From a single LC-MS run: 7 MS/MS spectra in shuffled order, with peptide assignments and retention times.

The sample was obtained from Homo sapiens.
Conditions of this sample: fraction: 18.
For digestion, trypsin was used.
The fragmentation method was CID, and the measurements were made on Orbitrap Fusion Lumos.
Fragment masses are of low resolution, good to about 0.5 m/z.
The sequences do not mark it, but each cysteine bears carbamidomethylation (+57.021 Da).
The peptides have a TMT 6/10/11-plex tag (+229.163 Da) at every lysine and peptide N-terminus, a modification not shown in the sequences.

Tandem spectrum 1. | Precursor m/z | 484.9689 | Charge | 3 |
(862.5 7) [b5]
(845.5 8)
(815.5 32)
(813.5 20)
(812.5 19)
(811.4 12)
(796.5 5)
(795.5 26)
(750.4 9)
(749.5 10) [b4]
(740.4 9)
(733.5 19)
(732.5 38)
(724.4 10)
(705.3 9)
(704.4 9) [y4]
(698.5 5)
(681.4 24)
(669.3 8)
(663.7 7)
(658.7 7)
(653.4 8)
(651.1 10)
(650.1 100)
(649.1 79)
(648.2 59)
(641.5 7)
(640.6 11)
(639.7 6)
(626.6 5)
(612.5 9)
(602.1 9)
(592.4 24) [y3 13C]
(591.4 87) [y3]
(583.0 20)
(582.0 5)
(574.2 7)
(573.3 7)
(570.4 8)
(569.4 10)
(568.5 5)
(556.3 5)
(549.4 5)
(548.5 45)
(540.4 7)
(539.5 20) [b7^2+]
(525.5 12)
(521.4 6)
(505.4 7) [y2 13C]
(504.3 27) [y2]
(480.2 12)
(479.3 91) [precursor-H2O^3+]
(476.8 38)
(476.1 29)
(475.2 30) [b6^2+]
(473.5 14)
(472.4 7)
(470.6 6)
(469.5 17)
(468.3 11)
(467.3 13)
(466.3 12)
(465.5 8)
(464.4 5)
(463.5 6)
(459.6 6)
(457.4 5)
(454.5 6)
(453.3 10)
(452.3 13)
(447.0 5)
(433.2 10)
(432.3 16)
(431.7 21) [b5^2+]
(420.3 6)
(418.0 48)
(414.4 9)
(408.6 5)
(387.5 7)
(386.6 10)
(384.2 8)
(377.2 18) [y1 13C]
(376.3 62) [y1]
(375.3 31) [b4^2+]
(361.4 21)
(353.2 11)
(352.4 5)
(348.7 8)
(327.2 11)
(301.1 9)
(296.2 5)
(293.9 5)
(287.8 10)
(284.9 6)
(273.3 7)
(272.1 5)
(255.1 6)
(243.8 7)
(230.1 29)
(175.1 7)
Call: RLSYISQK, firm, 99%
RT (min): 46.8

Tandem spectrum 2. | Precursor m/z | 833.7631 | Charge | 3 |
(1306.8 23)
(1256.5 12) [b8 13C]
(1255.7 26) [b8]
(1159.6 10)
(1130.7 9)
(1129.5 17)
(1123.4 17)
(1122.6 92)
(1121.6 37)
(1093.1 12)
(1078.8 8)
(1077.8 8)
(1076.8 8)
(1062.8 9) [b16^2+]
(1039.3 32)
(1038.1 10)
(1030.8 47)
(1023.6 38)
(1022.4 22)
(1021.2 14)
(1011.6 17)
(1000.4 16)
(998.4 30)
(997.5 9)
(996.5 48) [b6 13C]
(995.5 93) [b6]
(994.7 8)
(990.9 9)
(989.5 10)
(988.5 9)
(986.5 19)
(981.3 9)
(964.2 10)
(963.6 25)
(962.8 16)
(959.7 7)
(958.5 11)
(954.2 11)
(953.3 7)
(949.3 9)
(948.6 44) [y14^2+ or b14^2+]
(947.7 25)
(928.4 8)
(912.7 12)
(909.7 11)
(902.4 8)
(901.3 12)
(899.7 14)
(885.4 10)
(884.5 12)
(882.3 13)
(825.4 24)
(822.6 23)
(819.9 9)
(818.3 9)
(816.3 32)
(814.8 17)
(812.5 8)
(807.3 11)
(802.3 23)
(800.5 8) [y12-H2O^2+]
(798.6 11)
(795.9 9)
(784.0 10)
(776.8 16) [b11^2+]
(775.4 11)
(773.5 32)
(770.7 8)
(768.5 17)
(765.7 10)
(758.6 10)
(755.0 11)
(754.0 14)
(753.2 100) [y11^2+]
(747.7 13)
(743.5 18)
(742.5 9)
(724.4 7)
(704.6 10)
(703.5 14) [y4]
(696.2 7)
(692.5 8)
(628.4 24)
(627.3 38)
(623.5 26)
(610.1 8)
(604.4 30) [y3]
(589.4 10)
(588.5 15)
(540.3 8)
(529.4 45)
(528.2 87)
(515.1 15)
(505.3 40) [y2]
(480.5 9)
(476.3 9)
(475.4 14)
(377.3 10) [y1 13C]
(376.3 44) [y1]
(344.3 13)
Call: MQDDYIPYPSIDEVVEK, firm, 99%
RT (min): 120.6

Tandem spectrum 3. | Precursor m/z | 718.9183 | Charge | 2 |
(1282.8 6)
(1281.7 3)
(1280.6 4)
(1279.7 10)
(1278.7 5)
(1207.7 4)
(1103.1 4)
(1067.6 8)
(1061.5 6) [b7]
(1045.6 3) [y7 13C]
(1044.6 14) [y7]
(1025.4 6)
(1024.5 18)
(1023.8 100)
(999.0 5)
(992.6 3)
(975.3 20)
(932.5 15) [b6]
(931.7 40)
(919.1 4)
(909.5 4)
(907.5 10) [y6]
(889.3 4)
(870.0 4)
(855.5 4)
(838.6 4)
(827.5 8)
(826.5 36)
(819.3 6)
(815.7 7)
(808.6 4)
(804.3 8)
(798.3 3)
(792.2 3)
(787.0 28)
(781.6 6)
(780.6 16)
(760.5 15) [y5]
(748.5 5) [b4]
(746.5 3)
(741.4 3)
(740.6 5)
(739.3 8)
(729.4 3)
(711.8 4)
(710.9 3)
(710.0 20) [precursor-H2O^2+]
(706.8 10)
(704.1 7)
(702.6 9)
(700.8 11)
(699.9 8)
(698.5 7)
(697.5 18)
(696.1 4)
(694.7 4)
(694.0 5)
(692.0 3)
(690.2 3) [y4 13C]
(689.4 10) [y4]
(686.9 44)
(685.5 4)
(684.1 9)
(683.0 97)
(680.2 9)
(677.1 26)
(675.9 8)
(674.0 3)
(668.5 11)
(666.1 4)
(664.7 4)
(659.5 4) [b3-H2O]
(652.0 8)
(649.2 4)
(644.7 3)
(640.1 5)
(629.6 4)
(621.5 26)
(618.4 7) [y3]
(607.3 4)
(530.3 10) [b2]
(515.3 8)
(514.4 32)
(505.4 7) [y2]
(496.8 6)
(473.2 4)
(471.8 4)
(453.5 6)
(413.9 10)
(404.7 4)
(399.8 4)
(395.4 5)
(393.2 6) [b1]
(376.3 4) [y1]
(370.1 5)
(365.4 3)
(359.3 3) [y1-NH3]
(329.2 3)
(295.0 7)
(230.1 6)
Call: YHFAALEK, firm, 99%
RT (min): 67.5

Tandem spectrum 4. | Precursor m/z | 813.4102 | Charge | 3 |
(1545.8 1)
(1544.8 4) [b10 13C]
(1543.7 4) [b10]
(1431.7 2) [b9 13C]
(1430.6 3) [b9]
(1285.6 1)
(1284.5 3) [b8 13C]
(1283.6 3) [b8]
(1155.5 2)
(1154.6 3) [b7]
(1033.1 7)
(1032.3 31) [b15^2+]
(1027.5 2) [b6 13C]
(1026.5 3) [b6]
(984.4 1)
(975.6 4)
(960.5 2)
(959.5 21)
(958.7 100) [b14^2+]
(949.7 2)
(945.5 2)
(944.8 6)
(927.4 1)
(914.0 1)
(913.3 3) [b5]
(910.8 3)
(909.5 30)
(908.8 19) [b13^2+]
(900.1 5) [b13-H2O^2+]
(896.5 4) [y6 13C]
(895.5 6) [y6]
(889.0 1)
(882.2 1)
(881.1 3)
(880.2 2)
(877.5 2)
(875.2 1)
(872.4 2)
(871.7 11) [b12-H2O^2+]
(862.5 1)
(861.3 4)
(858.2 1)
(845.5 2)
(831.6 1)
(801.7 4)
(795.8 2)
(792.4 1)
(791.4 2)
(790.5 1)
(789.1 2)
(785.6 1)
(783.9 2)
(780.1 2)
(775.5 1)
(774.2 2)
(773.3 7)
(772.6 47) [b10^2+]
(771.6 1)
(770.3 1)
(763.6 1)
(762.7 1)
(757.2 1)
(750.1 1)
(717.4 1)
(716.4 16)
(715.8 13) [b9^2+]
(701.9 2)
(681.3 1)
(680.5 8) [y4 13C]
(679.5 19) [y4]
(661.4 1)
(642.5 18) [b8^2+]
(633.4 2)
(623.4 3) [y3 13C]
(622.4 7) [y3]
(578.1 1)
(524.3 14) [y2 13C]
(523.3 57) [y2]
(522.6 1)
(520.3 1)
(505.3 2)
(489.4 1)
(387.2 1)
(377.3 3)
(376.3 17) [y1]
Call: FCDTCLQEFLSEGVFK, firm, 99%
RT (min): 152.7

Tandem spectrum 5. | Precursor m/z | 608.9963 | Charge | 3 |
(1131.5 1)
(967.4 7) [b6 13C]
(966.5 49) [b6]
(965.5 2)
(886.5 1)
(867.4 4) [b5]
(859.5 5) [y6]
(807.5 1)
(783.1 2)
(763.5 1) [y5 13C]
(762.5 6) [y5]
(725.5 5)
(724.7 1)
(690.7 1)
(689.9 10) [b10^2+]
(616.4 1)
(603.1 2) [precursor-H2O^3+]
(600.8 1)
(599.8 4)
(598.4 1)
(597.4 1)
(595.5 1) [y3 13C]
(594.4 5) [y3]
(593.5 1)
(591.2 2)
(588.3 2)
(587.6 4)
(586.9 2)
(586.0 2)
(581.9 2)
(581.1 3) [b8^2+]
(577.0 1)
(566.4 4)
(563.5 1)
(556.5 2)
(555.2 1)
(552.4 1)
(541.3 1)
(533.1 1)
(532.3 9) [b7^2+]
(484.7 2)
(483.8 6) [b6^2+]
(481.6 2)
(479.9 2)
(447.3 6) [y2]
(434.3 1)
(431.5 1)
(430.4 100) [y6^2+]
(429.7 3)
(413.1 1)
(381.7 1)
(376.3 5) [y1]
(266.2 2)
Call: EETYDVPPAFAK, firm, 99%
RT (min): 83.0

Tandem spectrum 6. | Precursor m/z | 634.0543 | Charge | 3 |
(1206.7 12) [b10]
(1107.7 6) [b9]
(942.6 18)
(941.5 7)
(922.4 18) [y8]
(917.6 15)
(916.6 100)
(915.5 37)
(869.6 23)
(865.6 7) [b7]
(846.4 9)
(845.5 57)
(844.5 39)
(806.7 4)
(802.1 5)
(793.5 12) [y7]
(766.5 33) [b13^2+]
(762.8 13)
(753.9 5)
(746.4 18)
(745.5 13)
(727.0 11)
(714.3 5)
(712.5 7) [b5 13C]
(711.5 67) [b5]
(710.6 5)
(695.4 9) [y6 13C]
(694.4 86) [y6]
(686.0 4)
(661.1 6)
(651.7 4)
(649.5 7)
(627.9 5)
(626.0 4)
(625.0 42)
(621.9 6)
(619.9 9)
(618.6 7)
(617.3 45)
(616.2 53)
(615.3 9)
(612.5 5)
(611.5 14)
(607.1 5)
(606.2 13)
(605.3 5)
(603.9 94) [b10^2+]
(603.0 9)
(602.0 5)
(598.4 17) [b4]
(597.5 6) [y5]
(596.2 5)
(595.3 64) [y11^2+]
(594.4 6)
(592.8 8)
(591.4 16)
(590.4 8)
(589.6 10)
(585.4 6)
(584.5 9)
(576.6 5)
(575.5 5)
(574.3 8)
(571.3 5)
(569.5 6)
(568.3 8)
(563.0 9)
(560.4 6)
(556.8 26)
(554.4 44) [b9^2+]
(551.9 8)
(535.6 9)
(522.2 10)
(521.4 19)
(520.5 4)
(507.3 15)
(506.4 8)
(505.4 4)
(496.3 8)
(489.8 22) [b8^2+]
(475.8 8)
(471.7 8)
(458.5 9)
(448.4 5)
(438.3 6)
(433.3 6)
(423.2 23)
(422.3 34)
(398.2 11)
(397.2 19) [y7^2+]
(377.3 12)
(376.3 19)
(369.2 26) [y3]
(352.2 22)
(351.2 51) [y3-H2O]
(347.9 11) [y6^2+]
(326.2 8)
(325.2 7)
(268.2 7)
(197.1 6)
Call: GVVLLPGIEVPDLPPR, firm, 99%
RT (min): 141.3

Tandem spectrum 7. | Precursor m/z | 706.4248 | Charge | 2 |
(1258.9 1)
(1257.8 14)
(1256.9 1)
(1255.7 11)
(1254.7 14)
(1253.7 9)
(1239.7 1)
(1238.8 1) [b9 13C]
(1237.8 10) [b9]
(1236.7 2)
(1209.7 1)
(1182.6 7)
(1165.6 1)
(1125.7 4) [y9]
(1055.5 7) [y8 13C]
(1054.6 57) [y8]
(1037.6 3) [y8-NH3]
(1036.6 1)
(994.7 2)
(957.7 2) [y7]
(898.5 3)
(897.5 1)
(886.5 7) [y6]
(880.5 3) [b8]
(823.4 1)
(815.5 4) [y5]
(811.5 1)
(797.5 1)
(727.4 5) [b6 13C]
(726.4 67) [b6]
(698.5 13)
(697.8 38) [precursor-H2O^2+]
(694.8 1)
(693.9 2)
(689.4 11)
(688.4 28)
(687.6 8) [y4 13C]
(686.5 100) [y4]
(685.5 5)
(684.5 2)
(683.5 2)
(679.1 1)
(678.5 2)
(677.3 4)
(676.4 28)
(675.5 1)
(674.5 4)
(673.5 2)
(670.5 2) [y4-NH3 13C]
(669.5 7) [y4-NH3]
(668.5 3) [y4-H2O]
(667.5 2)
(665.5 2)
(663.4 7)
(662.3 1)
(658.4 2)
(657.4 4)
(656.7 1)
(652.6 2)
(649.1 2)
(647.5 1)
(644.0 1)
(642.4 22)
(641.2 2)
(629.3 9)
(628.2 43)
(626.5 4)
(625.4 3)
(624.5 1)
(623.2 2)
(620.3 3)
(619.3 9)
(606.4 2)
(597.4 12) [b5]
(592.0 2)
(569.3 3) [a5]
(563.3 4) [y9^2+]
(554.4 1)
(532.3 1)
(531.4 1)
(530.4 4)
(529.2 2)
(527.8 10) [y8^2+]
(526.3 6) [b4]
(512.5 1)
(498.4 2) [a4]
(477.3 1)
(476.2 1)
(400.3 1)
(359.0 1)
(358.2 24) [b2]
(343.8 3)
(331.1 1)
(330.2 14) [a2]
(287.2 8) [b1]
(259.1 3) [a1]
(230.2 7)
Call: GAPAAEPGKR, firm, 99%
RT (min): 22.9